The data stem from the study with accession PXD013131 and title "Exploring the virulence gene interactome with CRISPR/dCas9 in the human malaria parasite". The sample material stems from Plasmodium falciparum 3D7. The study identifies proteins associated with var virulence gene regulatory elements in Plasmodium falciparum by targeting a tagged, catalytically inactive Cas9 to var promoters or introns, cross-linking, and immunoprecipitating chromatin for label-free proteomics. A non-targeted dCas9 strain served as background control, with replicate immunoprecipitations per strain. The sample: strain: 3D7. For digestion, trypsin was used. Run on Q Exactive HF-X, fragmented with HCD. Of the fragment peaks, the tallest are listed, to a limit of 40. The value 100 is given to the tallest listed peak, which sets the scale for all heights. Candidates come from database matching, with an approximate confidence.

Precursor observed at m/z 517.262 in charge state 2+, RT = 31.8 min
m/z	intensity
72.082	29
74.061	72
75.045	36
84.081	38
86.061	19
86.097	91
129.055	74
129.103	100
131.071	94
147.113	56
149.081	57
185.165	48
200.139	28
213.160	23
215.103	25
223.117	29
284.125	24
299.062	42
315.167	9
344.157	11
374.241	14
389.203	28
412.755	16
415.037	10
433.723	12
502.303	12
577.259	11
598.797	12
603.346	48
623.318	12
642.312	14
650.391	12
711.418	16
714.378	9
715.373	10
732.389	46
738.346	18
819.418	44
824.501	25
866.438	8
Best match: [+42.0106]-ATSETQNIK
Match confidence: very strong
PTMs: acetylation on the N-terminus; Calculated mass: 1032.5088 Da; Taxon: Plasmodium falciparum; Order taken from the database: A1-T2, N7-I8
Peak labels: 147.113 y1; 374.241 y3; 502.303 y4; 603.346 y5; 732.389 y6; 819.418 y7; 215.103 b2; 129.103 y1-H2O; 714.378 y6-H2O; 715.373 y6-NH3; 284.125 b3-H2O; 86.061 a1; 344.157 internal TQN; 74.061 immonium T; 84.081 immonium K-NH3; 86.097 immonium L/I